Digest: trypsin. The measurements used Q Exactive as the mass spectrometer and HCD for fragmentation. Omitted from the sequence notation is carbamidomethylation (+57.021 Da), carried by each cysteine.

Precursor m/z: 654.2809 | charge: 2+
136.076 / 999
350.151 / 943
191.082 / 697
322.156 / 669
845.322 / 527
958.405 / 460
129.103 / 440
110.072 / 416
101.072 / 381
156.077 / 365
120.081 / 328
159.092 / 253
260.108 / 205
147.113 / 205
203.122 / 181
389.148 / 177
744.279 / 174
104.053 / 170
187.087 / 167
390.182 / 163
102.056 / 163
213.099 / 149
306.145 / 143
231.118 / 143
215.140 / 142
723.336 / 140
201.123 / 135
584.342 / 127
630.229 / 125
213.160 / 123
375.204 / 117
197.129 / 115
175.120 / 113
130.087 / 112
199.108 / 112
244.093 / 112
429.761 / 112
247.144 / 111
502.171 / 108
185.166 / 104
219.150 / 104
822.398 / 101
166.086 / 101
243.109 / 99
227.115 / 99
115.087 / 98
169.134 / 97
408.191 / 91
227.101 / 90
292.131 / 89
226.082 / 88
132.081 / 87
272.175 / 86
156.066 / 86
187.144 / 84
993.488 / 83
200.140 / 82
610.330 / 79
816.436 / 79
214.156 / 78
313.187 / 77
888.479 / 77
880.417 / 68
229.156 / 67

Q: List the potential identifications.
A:
#1 YWITNGACDAH, probability 0.99

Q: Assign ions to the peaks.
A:
mz,ion
136.076,immonium Y
350.151,b2
322.156,a2
845.322,y8
958.405,y9
110.072,immonium H
156.077,y1
159.092,immonium W
744.279,y7
215.140,IT internal
630.229,y6
197.129,IT-H2O internal
502.171,y4
243.109,NGA internal
227.115,y2
187.144,IT-CO internal

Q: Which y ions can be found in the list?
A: y1, y2, y4, y6, y7, y8 and y9.

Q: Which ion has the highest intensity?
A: m/z 136.076 corresponds to immonium Y, i.e. the immonium ion of tyrosine.

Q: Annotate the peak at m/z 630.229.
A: The peak at m/z 630.229 comes from y6, that is, the last 6 residues (GACDAH), charge 1+.